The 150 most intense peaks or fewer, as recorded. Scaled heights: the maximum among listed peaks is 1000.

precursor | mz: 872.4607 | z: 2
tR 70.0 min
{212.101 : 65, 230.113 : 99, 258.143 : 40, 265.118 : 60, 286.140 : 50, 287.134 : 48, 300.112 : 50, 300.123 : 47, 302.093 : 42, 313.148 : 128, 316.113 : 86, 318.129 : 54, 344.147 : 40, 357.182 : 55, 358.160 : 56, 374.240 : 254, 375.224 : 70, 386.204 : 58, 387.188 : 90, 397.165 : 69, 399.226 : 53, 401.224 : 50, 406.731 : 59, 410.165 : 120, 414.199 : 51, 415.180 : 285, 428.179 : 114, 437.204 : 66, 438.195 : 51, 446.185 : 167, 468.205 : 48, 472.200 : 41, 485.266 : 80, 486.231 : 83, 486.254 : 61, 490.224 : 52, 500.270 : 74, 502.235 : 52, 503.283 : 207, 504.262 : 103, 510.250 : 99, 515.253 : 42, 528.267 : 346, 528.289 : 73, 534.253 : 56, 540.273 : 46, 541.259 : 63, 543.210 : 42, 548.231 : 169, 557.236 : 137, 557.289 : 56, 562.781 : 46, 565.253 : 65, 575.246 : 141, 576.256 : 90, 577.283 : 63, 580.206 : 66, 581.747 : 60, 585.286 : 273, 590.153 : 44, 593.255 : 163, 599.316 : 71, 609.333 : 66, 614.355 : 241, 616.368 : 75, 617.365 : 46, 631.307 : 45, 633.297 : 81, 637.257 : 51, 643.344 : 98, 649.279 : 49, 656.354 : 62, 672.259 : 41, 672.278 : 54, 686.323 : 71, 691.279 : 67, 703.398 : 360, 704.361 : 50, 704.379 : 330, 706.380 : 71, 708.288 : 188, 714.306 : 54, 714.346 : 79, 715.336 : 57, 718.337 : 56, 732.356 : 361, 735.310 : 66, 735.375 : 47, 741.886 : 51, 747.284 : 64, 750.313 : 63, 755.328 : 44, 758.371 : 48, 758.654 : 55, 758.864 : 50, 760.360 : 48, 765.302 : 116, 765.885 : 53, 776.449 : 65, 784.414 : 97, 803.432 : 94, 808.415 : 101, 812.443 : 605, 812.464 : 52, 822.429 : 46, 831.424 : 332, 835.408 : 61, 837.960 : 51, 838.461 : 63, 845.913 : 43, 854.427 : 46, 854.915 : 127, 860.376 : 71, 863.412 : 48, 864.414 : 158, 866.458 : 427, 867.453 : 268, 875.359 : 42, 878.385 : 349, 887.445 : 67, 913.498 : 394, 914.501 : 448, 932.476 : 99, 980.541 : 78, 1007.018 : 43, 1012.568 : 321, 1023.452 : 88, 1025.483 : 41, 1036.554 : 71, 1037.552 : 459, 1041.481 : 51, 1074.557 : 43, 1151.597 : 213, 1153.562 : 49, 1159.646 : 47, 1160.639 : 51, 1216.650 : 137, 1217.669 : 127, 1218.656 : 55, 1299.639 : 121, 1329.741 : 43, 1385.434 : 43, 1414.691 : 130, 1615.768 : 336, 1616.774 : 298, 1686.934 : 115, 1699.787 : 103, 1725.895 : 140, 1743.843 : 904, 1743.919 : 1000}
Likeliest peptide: AVDELGFVTPTPIQEK
Match confidence: 0.90
Modified residues: none | Elemental formula: C79H126N18O26 | Calculated monoisotopic mass: 1742.9091 Da | Precursor mass error: -1.3 ppm | From protein: ATP-dependent RNA helicase RhlE (SAMN05444388_105196, A0A1M5P2R2) | Position in protein: 16-31 | Neutral mass: 1742.907 Da | Residues the ladder does not order: A1-D3, P10-T11, P12-K16
Annotation:
  1743.919 parent
  812.443 y7
  914.501 y8 M+1
  913.498 y8
  732.356 b7
  528.267 b5
  831.424 b8
  1012.568 y9
  415.180 b4
  585.286 b6
  614.355 y5
  1216.650 y11
  510.250 b5-H2O
  932.476 b9
  803.432 a8
  387.188 y3-NH3
  714.346 b7-H2O
  500.270 y4-NH3
  397.165 b4-H2O
  386.204 y3-H2O
  358.160 int(DEL)
  557.289 a6
  399.226 int(VTPT)
  1160.639 y10 M+1
  286.140 b3
  704.361 a7
  1159.646 y10
  1329.741 y12
  258.143 a3
  344.147 int(VDE)
Probably mixed in: GATTDFDGLYSIEVQK/2 at m/z 872.42, with b3 230.113, y3 374.240, b5 446.185, y4 503.283, b6 593.255, y5 616.368, y6 703.398, b7 708.288, b8 765.302, y7 866.458, b9 878.385, y10 1151.597

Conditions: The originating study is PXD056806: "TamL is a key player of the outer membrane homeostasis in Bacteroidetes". organism=Flavobacterium johnsoniae. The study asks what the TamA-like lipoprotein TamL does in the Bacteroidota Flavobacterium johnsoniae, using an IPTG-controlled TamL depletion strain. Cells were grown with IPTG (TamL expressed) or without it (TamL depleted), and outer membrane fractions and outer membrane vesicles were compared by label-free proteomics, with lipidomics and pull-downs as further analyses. The sample: medium: CYE medium. The protease used was trypsin. Which instrument? timsTOF Pro.